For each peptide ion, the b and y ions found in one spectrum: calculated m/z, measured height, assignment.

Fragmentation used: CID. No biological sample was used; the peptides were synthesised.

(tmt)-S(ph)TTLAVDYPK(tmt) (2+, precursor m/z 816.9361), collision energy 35
- 1236.704:8 = y9
- 1160.544:11 = b8
- 1135.656:5 = y8
- 1034.608:7 = y7
- 997.480:56 = b7
- 921.524:21 = y6
- 882.453:16 = b6
- 850.487:13 = y5
- 783.385:14 = b5
- 751.419:22 = y4
- 712.348:4 = b4
- 636.392:100 = y3
- 618.855:9 = y9^2+
- 473.328:34 = y2
- 397.169:5 = b1
- 376.276:23 = y1

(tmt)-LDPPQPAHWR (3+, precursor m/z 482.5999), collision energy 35
- 780.445:3 = b5
- 666.347:16 = y5
- 636.340:1 = b9^2+
- 555.334:9 = b3
- 498.257:2 = y3
- 494.759:100 = y8^2+
- 458.281:45 = b2
- 446.233:2 = y7^2+
- 361.198:2 = y2
- 333.677:5 = y5^2+

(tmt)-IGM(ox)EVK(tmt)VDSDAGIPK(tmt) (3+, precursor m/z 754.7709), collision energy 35
- 960.529:8 = y14^2+
- 916.530:38 = y7
- 895.492:62 = b13^2+
- 838.950:23 = b12^2+
- 810.439:15 = b11^2+
- 793.980:8 = y11^2+
- 775.422:69 = b5
- 714.471:46 = y5
- 673.891:100 = b8^2+
- 643.434:15 = y4
- 616.378:8 = b7^2+
- 473.328:69 = y2

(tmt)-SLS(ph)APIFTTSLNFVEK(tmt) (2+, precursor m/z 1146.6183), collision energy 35
- 1916.961:6 = b15
- 1862.950:6 = y14
- 1787.918:6 = b14
- 1695.952:42 = y13
- 1688.850:5 = b13
- 1624.915:100 = y12
- 1541.781:5 = b12
- 1527.862:4 = y11
- 1427.739:2 = b11
- 1414.778:41 = y10
- 1267.710:38 = y9
- 1227.622:2 = b9
- 1166.662:26 = y8
- 1126.575:5 = b8
- 1065.614:57 = y7
- 1025.527:14 = b7
- 988.521:5 = y15^2+
- 978.582:26 = y6
- 931.979:5 = y14^2+
- 878.459:13 = b6
- 865.498:32 = y5
- 848.480:5 = y13^2+
- 812.961:4 = y12^2+
- 765.375:2 = b5
- 764.435:2 = y11^2+
- 751.455:20 = y4
- 707.893:2 = y10^2+
- 668.322:7 = b4
- 604.387:17 = y3
- 597.285:2 = b3
- 583.835:2 = y8^2+
- 505.318:20 = y2
- 430.286:18 = b2
- 376.276:25 = y1

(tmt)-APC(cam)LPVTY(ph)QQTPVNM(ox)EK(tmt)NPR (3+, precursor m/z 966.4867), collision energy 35
- 1764.859:3 = b13
- 1568.738:3 = b11
- 1467.690:9 = b10
- 1430.762:3 = y10
- 1362.171:9 = b19^2+
- 1339.632:15 = b9
- 1329.715:24 = y9
- 1313.644:36 = b18^2+
- 1299.126:100 = y19^2+
- 1256.623:6 = b17^2+
- 1250.600:27 = y18^2+
- 1232.662:6 = y8
- 1211.573:6 = b8
- 1170.585:15 = y17^2+
- 1133.594:3 = y7
- 1114.043:55 = y16^2+
- 1065.516:6 = y15^2+
- 1019.551:3 = y6
- 1015.982:6 = y14^2+
- 968.544:3 = b7
- 872.515:6 = y5
- 867.496:30 = b6
- 843.943:3 = y12^2+
- 779.914:6 = y11^2+
- 768.428:3 = b5
- 743.473:9 = y4
- 715.885:12 = y10^2+
- 671.375:33 = b4
- 665.361:21 = y9^2+
- 567.300:12 = y7^2+
- 558.291:15 = b3
- 510.279:3 = y6^2+
- 386.215:3 = y3
- 372.240:15 = y4^2+
- 301.207:21 = b1

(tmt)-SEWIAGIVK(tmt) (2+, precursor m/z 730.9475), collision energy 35
- 1144.693:11 = y8
- 1085.619:35 = b8
- 1015.650:44 = y7
- 986.551:47 = b7
- 873.467:32 = b6
- 829.571:42 = y6
- 816.445:57 = b5
- 745.408:58 = b4
- 716.487:100 = y5
- 645.450:75 = y4
- 632.324:73 = b3
- 588.428:18 = y3
- 572.850:1 = y8^2+
- 475.344:51 = y2
- 446.245:58 = b2
- 376.276:53 = y1
- 358.747:2 = y5^2+
- 317.202:13 = b1

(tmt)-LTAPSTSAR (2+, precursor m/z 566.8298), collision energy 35
- 958.541:30 = b8
- 887.504:17 = b7
- 800.472:16 = b6
- 790.405:100 = y8
- 699.424:15 = b5
- 689.358:27 = y7
- 618.321:42 = y6
- 612.392:2 = b4
- 521.268:4 = y5
- 515.339:54 = b3
- 444.302:27 = b2
- 434.236:4 = y4
- 343.254:40 = b1
- 333.188:2 = y3
- 246.156:2 = y2
- 175.119:10 = y1

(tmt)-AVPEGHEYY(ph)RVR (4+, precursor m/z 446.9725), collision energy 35
- 965.424:1 = y6
- 836.381:2 = y5
- 693.304:10 = y10^2+
- 683.393:9 = b5
- 673.318:1 = y4
- 644.777:8 = y9^2+
- 626.371:28 = b4
- 580.256:21 = y8^2+
- 551.745:8 = y7^2+
- 537.590:5 = b11^3+
- 504.568:4 = b10^3+
- 483.216:10 = y6^2+
- 462.538:40 = y10^3+
- 430.288:2 = y3
- 418.694:14 = y5^2+
- 410.729:7 = b6^2+
- 400.276:55 = b2
- 387.173:100 = y8^3+
- 368.166:30 = y7^3+
- 301.207:12 = b1
- 274.187:1 = y2
- 175.119:3 = y1

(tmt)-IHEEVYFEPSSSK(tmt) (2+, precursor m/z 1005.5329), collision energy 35
- 1667.811:13 = y12
- 1530.753:10 = y11
- 1460.726:1 = b10
- 1401.710:15 = y10
- 1276.641:51 = b8
- 1272.667:18 = y9
- 1173.599:43 = y8
- 1147.599:22 = b7
- 1010.536:9 = y7
- 863.467:21 = y6
- 837.467:44 = b5
- 834.409:13 = y12^2+
- 738.398:35 = b4
- 734.425:100 = y5
- 637.372:5 = y4
- 609.356:16 = b3
- 587.303:1 = y8^2+
- 550.340:6 = y3
- 480.313:10 = b2
- 463.308:6 = y2
- 376.276:5 = y1
- 343.254:7 = b1

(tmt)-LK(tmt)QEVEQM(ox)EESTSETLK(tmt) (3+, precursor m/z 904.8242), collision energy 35
- 1656.784:6 = y12
- 1527.741:6 = y11
- 1399.682:9 = y10
- 1313.783:12 = b7
- 1252.647:28 = y9
- 1185.724:44 = b6
- 1169.098:50 = b16^2+
- 1123.604:44 = y8
- 1112.556:50 = b15^2+
- 1062.033:41 = b14^2+
- 1056.682:19 = b5
- 1006.980:3 = y15^2+
- 997.511:31 = b13^2+
- 994.562:100 = y7
- 957.613:19 = b4
- 953.995:53 = b12^2+
- 907.530:9 = y6
- 878.430:66 = y13^2+
- 859.955:91 = b10^2+
- 828.571:75 = b3
- 806.482:100 = y5
- 795.434:78 = b9^2+
- 764.374:16 = y11^2+
- 730.913:41 = b8^2+
- 719.450:59 = y4
- 700.512:12 = b2
- 657.395:84 = b7^2+
- 593.366:72 = b6^2+
- 590.407:88 = y3
- 528.845:34 = b5^2+
- 489.360:47 = y2
- 479.310:44 = b4^2+
- 414.789:6 = b3^2+
- 376.276:72 = y1
- 343.254:3 = b1

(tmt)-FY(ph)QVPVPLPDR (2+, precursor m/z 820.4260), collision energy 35
- 1465.733:20 = b10
- 1263.613:7 = y10
- 1253.653:28 = b8
- 1043.516:98 = b6
- 1020.584:5 = y9
- 944.448:5 = b5
- 892.525:11 = y8
- 847.395:89 = b4
- 793.457:90 = y7
- 748.327:37 = b3
- 696.404:4 = y6
- 620.268:8 = b2
- 597.336:100 = y5
- 500.283:2 = y4
- 387.199:23 = y3
- 377.239:8 = b1
- 348.706:3 = y6^2+